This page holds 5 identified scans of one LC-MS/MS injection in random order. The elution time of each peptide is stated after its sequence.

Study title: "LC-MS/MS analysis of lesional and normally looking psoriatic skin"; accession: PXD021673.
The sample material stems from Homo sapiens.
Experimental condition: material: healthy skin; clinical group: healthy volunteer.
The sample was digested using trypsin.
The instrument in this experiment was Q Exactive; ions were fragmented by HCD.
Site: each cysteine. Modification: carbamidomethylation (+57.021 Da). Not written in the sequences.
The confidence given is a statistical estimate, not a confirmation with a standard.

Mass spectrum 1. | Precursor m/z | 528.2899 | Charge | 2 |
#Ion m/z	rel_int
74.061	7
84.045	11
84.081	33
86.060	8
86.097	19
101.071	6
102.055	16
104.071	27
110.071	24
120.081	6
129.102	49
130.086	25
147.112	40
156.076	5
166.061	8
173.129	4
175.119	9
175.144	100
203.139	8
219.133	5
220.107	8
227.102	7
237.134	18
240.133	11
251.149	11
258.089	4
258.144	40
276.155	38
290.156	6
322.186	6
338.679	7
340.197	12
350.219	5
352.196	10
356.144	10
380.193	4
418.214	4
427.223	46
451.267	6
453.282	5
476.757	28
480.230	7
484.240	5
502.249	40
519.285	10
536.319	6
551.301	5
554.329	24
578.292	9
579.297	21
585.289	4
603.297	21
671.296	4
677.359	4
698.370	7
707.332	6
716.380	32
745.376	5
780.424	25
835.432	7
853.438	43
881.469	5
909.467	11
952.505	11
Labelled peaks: T immonium (74.061) | E-H2O immonium (84.045) | K-NH3 immonium (84.081) | L/I immonium (86.097) | E immonium (102.055) | y1-H2O (129.102) | y1-NH3 (130.086) | y1 (147.112) | y2-H2O (258.144) | y2 (276.155) | int PKN (340.197) | int PEE (356.144) | b4 (453.282) | y4-H2O (484.240) | y4 (502.249) | precursor-H2O++ (519.285) | b5-H2O (536.319) | b5 (554.329) | y5-H2O (585.289) | y5 (603.297) | b7 (780.424) | a8 (881.469) | b8 (909.467)
Best hit: LPKNTPEEK (confidence 0.95)
tR = 26.8 min

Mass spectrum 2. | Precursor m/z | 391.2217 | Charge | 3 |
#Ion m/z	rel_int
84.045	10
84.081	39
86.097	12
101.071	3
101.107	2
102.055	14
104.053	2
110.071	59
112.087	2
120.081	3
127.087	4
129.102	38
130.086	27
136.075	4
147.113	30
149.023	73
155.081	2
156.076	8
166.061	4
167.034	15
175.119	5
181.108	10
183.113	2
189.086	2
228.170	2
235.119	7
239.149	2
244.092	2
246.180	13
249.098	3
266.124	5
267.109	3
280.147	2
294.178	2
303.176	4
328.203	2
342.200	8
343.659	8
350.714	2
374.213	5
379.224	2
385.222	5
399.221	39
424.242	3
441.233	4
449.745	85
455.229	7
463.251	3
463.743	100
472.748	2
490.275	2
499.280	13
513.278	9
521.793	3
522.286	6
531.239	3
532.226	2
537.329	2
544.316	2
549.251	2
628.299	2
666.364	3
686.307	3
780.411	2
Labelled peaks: E-H2O immonium (84.045) | K-NH3 immonium (84.081) | L/I immonium (86.097) | Q immonium (101.071) | K immonium (101.107) | E immonium (102.055) | R-NH3 immonium (112.087) | y1-H2O (129.102) | y1-NH3 (130.086) | y1 (147.113) | y2-H2O (228.170) | y2 (246.180) | b5++ (342.200) | precursor-H2O+++ (385.222) | b6++ (399.221) | b3-NH3 (424.242) | b7-NH3++ (455.229) | b7++ (463.743) | b8++ (513.278) | b4-NH3 (537.329) | b5-NH3 (666.364) | b6-NH3 (780.411)
Best hit: RRQLENEVK (confidence 0.95)
tR = 20.5 min

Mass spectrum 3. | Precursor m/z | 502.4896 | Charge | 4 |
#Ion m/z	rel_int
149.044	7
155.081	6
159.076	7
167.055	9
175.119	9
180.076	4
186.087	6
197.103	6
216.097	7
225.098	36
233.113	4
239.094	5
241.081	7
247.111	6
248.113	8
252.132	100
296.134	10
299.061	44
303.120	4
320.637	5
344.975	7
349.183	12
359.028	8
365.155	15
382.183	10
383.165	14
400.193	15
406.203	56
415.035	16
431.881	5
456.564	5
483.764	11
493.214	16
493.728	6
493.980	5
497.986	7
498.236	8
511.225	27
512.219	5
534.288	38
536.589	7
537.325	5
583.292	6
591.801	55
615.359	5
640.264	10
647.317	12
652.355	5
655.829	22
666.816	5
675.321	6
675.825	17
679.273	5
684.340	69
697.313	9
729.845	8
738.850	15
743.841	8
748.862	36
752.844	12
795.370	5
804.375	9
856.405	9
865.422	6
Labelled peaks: int PG (155.081) | int SA (159.076) | y1 (175.119) | int GQ (186.087) | a2 (197.103) | int SQ (216.097) | b2 (225.098) | b5-H2O++ (247.111) | y5++ (252.132) | b3 (296.134) | b6++ (320.637) | y3 (349.183) | b4-H2O (365.155) | b4 (383.165) | y4 (406.203) | y13+++ (456.564) | y9++ (483.764) | b5-H2O (493.214) | precursor-H2O++++ (497.986) | precursor-NH3++++ (498.236) | b5 (511.225) | y10++ (534.288) | y11-NH3++ (583.292) | y11++ (591.801) | b6 (640.264) | y12-NH3++ (647.317) | y12++ (655.829) | y13-NH3++ (675.825) | b7-H2O (679.273) | y13++ (684.340) | b14-H2O++ (743.841) | y14++ (748.862) | b14++ (752.844) | y15-NH3++ (804.375) | y16++ (856.405)
Best hit: HSASQEGQDTIRGHPGSSR (confidence 0.99)
tR = 20.4 min

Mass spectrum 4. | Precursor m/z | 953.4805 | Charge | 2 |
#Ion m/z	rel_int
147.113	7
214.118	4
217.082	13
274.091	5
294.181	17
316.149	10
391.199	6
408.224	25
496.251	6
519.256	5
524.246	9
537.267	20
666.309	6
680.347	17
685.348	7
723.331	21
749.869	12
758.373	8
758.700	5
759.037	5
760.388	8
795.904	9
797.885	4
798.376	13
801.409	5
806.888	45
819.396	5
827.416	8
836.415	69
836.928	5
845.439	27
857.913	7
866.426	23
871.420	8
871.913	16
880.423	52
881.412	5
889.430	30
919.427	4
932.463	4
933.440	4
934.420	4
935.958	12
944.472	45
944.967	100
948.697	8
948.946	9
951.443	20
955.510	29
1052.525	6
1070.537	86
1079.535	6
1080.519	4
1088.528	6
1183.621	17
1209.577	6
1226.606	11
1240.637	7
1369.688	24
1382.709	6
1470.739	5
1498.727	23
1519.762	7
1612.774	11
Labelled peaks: y1 (147.113) | b2 (217.082) | y2 (294.181) | b3 (316.149) | y3-NH3 (391.199) | y3 (408.224) | a5 (496.251) | y4-H2O (519.256) | b5 (524.246) | y4 (537.267) | y5 (666.309) | b6 (680.347) | b12++ (685.348) | y6 (723.331) | b13++ (749.869) | y12++ (760.388) | y13++ (795.904) | b14-H2O++ (797.885) | b14-NH3++ (798.376) | b14++ (806.888) | y7-NH3 (819.396) | b7 (827.416) | y7 (836.415) | y14-NH3++ (836.928) | y14++ (845.439) | b15-H2O++ (871.420) | b15-NH3++ (871.913) | b15++ (880.423) | y8-H2O (933.440) | y8-NH3 (934.420) | precursor-H2O++ (944.472) | precursor-NH3++ (944.967) | y8 (951.443) | b8 (955.510) | b9-H2O (1052.525) | b9 (1070.537) | y9 (1079.535) | b10 (1183.621) | y10-NH3 (1209.577) | y10 (1226.606) | b11 (1240.637) | b12 (1369.688) | y11 (1382.709) | a13 (1470.739) | b13 (1498.727) | y12 (1519.762) | b14 (1612.774)
Best hit: SEVAHRFKDLGEENFK (confidence 0.99)
tR = 39.0 min

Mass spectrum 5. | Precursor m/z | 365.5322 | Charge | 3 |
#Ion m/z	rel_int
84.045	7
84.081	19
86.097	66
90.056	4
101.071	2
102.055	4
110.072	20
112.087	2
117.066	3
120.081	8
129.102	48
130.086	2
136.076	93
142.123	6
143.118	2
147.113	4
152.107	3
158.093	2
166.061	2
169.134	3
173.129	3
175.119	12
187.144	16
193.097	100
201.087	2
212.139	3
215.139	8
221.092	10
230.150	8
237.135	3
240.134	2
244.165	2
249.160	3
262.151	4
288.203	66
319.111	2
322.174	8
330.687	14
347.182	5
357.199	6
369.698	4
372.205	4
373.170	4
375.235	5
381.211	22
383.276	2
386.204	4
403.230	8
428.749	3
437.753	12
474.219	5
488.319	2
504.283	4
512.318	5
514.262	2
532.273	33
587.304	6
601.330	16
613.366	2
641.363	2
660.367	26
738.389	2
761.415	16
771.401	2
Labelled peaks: E-H2O immonium (84.045) | K-NH3 immonium (84.081) | L/I immonium (86.097) | E immonium (102.055) | R-NH3 immonium (112.087) | Y immonium (136.076) | y1-NH3 (158.093) | y1 (175.119) | int LT-CO (187.144) | a2 (193.097) | int TK-H2O (212.139) | int LT (215.139) | b2 (221.092) | int TK (230.150) | y2 (288.203) | y5-NH3++ (322.174) | y5++ (330.687) | y6-H2O++ (372.205) | int KED (373.170) | y6++ (381.211) | y3-NH3 (386.204) | y3 (403.230) | y7-H2O++ (428.749) | y7++ (437.753) | int TKED (474.219) | y4-H2O (514.262) | y4 (532.273) | y5 (660.367) | y6 (761.415)
Best hit: GYLTKEDLR (confidence 0.99)
tR = 33.9 min